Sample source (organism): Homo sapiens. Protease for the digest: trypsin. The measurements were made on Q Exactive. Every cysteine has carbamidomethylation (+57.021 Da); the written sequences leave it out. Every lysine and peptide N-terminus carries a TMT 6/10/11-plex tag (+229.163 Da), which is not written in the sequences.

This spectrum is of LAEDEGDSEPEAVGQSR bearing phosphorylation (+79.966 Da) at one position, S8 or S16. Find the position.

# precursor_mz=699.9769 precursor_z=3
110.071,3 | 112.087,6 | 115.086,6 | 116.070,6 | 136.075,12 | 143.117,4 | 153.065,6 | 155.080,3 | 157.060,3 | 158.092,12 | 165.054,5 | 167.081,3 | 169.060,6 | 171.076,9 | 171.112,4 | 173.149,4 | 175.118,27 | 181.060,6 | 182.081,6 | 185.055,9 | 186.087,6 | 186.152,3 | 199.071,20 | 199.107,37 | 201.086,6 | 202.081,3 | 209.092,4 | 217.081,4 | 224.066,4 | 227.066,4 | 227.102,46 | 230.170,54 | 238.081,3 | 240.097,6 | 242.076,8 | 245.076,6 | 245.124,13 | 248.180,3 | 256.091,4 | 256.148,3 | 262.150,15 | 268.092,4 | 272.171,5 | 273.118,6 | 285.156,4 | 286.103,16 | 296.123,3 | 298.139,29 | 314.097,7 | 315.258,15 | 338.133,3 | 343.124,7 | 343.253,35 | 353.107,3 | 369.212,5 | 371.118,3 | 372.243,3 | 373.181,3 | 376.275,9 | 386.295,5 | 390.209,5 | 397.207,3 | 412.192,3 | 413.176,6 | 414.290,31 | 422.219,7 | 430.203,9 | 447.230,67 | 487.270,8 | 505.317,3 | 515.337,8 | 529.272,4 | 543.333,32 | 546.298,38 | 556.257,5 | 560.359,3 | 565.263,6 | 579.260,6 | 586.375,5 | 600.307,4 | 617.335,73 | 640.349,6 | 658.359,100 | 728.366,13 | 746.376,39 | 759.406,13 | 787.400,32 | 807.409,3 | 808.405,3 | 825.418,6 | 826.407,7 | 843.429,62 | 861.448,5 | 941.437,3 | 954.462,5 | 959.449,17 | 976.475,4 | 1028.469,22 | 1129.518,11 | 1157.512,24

S8, not S16, is consistent with y_4+ at 447.230, y_6+ at 617.335 and y_8+ at 843.429. The modification is assigned to S8: LAEDEGDS[Phospho]EPEAVGQSR.

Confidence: 99%
Identified fragments:
* 112.09 = imm R-NH3
* 143.12 = AV-CO internal
* 158.09 = y_1-NH3+
* 171.11 = AV internal
* 175.12 = y_1+
* 186.09 = GQ internal
* 199.11 = EP-CO internal
* 201.09 = AE internal
* 209.09 = EP-H2O internal
* 217.08 = ED-CO internal
* 227.07 = ED-H2O internal
* 227.10 = EP internal
* 230.17 = tag ion
* 245.08 = ED internal
* 245.12 = y_2-NH3+
* 262.15 = y_2+
* 273.12 = GQS internal
* 285.16 = VGQ internal
* 298.14 = PEA internal
* 315.26 = a_1+
* 343.25 = b_1+
* 373.18 = y_3-NH3+
* 386.30 = a_2+
* 390.21 = y_3+
* 397.21 = PEAV internal
* 414.29 = b_2+
* 422.22 = y_8++
* 430.20 = y_4-NH3+
* 447.23 = y_4+
* 515.34 = a_3+
* 529.27 = y_5-NH3+
* 543.33 = b_3+
* 546.30 = y_5+
* 600.31 = y_6-NH3+
* 617.34 = y_6+
* 640.35 = b_4-H2O+
* 658.36 = b_4+
* 728.37 = y_7-H2O+
* 746.38 = y_7+
* 759.41 = a_5+
* 787.40 = b_5+
* 825.42 = y_8-H2O+
* 826.41 = b_6-H2O+
* 843.43 = y_8+
* 941.44 = b_7-H2O+
* 954.46 = y_9-H2O+
* 959.45 = b_7+
* 1028.47 = b_8-H3PO4+
* 1157.51 = b_9-H3PO4+